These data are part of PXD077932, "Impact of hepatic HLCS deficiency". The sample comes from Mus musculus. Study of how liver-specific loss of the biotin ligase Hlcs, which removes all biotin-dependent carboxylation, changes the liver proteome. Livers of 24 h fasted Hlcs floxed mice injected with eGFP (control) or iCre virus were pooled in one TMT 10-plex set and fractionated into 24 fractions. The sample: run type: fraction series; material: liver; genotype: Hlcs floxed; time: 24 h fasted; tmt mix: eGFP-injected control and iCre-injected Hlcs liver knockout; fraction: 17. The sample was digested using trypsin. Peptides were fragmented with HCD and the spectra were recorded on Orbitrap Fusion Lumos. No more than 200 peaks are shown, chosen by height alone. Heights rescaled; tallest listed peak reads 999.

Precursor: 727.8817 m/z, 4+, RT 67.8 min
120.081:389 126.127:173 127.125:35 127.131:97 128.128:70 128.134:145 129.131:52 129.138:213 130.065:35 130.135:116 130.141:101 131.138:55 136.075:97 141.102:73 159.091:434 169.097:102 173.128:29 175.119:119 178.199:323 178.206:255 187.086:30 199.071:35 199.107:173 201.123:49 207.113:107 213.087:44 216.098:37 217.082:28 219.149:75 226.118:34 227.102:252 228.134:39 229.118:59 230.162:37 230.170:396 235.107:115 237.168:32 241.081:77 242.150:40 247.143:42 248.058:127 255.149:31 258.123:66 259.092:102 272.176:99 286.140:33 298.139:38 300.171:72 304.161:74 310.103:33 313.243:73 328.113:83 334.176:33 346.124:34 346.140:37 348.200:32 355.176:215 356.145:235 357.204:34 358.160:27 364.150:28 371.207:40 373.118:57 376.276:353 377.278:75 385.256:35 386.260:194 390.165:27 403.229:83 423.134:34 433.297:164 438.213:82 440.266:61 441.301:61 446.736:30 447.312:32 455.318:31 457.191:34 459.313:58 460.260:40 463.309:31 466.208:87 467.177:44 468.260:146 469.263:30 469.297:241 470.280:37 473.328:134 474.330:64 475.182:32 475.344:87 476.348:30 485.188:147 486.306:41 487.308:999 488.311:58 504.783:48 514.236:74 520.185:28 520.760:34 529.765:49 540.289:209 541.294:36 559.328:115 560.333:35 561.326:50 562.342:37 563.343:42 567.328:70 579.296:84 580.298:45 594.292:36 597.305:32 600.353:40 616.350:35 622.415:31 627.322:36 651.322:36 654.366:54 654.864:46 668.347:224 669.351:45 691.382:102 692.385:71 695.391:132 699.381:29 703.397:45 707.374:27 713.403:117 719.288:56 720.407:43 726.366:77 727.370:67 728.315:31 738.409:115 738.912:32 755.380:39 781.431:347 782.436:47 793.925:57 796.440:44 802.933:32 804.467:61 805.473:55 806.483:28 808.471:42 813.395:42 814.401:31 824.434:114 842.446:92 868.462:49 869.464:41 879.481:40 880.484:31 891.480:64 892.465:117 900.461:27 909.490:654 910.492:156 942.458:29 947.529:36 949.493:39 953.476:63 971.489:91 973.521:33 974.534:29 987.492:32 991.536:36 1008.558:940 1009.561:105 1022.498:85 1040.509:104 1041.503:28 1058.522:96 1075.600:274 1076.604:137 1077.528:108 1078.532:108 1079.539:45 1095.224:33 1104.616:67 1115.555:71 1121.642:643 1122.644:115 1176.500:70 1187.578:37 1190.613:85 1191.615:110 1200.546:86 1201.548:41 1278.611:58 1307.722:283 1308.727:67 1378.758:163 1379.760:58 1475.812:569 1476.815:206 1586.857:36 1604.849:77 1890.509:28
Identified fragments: y1 (175.119) | y2 (304.161) | y3 (403.229) | y4 (540.289) | y5 (668.347) | y6 (781.431) | y7 (909.490) | y8 (1008.558) | y8²⁺ (504.783) | y9 (1121.642) | y9²⁺ (561.326) | y10 (1307.722) | y10²⁺ (654.366) | y11 (1378.758) | y11³⁺ (460.260) | y12 (1475.812) | y12²⁺ (738.409) | y13 (1604.849) | y13²⁺ (802.933) | b2 (487.308) | b4 (713.403) | b4²⁺ (357.204) | b5 (842.446) | b6 (971.489) | b7 (1058.522) | b7²⁺ (529.765) | y5-NH3 (651.322) | y7-H2O (891.480) | y7-NH3 (892.465) | y7-NH3²⁺ (446.736) | y8-NH3 (991.536) | y9-NH3 (1104.616) | y13-H2O (1586.857) | y13-H2O²⁺ (793.925) | b2-H2O (469.297) | b2-NH3 (470.280) | b3-NH3 (567.328) | b4-H2O (695.391) | b4-H2O²⁺ (348.200) | b5-H2O (824.434) | b6-H2O (953.476) | b7-H2O (1040.509) | b7-H2O²⁺ (520.760) | b8-H2O (1187.578) | b8-H2O²⁺ (594.292) | b14-NH3²⁺ (942.458) | a2 (459.313) | PA-CO internal (141.102) | PA internal (169.097) | ES-H2O internal (199.071) | PE-CO internal (199.107) | VE-CO internal (201.123) | SF-CO internal (207.113) | ES internal (217.082) | FV-CO internal (219.149) | PE internal (227.102) | VQ internal (228.134) | VE internal (229.118) | SF internal (235.107) | EE-H2O internal (241.081) | QL internal (242.150) | FV internal (247.143) | AW internal (258.123) | EE internal (259.092) | WL-CO internal (272.176) | EPA internal (298.139) | WL internal (300.171) | EES-H2O internal (328.113) | SFV internal (334.176) | EES internal (346.124) | ESF-H2O internal (346.140) | PAW internal (355.176) | PEE internal (356.145) | ESF internal (364.150) | AWL internal (371.207) | K(tmt)P internal (455.318) | PAWL internal (468.260) | PEEE internal (485.188) | PEEESF internal (719.288) | imm F (120.081) | imm W (159.091) | tag ion (230.170) | reporter ion (126.127) | reporter ion (127.125) | reporter ion (127.131) | reporter ion (128.128) | reporter ion (128.134) | reporter ion (129.131) | reporter ion (129.138) | reporter ion (130.135) | reporter ion (130.141) | reporter ion (131.138) | PAWL internal+i (469.263) | b2+i (488.311) | y4+i (541.294) | y10²⁺+i (654.864) | y5+i (669.351) | y12²⁺+i (738.912) | y6+i (782.436) | y7+i (910.492) | y8+i (1009.561) | y9+i (1122.644) | y10+i (1308.727) | y11+i (1379.760) | y12+i (1476.815)
First choice: EK(tmt)PEEESFVEPAWLVQLQHVER
How sure: firm
Explained intensity: 69%; Cleavages seen: 18 of 21; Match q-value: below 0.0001; Protein match: Protein transport protein Sec16A (Sec16a, E9QAT4); Location: 1879-1900; Protein's organism: Mus musculus; Neutral mass: 2907.498 Da; Residues the ladder does not order: E1-K2, P3-E4, F8-V9